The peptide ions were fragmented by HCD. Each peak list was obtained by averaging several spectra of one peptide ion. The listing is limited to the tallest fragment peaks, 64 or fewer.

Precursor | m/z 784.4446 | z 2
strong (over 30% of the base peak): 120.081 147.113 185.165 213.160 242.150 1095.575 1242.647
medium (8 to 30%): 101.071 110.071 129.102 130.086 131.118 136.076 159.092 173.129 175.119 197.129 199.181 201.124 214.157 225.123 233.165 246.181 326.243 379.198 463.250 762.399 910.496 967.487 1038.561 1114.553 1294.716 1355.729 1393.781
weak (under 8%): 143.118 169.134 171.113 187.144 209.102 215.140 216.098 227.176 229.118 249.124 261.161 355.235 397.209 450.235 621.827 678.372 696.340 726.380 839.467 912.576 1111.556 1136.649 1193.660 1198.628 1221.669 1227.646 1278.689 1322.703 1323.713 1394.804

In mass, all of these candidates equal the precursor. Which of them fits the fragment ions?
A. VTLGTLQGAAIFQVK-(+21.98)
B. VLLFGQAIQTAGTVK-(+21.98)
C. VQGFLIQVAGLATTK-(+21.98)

B - VLLFGQAIQTAGTVK-(+21.98).

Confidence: secure, 99%
Annotation: 726.38 y7, 839.47 y8, 910.50 y9, 1038.56 y10, 1095.58 y11, 1242.65 y12, 621.83 y12(2+), 1355.73 y13, 678.37 y13(2+), 213.16 b2, 326.24 b3, 185.17 a2, 173.13 internal TV-CO, 199.18 internal LL-CO, 201.12 internal TV, 214.16 internal IQ-CO, 227.18 internal LL, 233.17 internal LF-CO, 242.15 internal IQ, 261.16 internal LF, 101.07 imm. Q, 120.08 imm. F